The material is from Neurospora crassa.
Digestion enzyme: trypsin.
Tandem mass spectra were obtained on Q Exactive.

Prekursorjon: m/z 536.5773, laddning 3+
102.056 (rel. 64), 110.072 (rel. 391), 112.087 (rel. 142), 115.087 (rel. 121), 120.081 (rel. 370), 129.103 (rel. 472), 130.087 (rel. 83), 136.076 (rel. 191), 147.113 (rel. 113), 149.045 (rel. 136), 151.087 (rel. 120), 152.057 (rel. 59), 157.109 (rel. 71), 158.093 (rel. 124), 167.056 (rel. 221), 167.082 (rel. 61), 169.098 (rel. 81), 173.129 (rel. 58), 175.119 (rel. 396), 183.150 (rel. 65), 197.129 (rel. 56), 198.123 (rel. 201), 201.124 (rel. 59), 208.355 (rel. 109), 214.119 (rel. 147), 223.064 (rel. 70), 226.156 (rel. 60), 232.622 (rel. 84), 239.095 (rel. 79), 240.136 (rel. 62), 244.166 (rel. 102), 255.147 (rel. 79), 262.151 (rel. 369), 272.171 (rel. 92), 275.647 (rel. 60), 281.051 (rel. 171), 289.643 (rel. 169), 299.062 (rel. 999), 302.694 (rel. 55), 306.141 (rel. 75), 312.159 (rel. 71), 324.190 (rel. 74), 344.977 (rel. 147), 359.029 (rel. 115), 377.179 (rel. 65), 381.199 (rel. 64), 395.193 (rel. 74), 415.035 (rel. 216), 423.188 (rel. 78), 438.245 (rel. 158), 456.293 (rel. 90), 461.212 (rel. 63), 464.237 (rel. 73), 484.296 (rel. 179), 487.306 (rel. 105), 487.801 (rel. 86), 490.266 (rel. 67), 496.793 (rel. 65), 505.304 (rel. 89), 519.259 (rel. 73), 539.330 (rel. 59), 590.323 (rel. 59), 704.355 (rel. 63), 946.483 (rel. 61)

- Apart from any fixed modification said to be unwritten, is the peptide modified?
  Yes. Modification(s): phosphorylation on T4.

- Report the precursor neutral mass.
  Result 1606.710 Da; calc: (m/z − 1.00728) × 3.

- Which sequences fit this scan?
  RSHT[+79.9663]NLDDVIDSR, probability 0.90; alternatively RS[+79.9663]HTNLDDVIDSR, probability 0.05
These differ only in where the modification sits.

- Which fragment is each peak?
  imm H	110.072
imm R-NH3	112.087
y1-H2O	157.109
y1-NH3	158.093
y1	175.119
b4-H3PO4++	232.622
y2	262.151
b5-H3PO4++	289.643
y3	377.179
b3	381.199
b8-H3PO4++	461.212
b4-H3PO4	464.237
y4	490.266
y6	704.355

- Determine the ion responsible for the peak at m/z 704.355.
  m/z 704.355 corresponds to y6, i.e. the last 6 residues (DVIDSR), charge 1+.